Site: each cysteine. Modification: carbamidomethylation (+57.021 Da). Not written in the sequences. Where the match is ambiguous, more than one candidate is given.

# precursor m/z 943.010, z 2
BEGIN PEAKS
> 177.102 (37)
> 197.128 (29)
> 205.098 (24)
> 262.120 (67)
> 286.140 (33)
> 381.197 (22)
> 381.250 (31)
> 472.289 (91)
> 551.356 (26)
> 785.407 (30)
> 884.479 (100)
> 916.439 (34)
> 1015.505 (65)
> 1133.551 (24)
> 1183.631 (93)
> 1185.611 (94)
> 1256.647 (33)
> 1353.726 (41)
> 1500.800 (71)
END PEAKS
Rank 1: VGEVFGIDAIVTPDPVTR
Estimated probability: 90%
Alternatives: n/a
Modifications: none; Formula: C85H137N21O27; Monoisotopic mass: 1883.9993 Da; Cleavages seen: 7 of 17; Neutral mass: 1884.005 Da
Fragment matches: y4 (472.289) | y7 (785.407) | y8 (884.479) | y11 (1183.631) | y13 (1353.726) | y14 (1500.800) | b3 (286.140) | int. FG-CO (177.102) | int. PV (197.128) | int. FG (205.098)
Further peaks fit a co-eluting peptide: YGVPVLAGIVADTPEEVR (2+), giving y8 (916.439) | y9 (1015.505) | y11 (1185.611) | y12 (1256.647)

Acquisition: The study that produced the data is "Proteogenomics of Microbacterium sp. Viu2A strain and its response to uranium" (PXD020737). Sample origin: Microbacterium sp. Sample details: strain: Viu2A. Digestion of the proteins employed trypsin. Recorded on Q Exactive HF.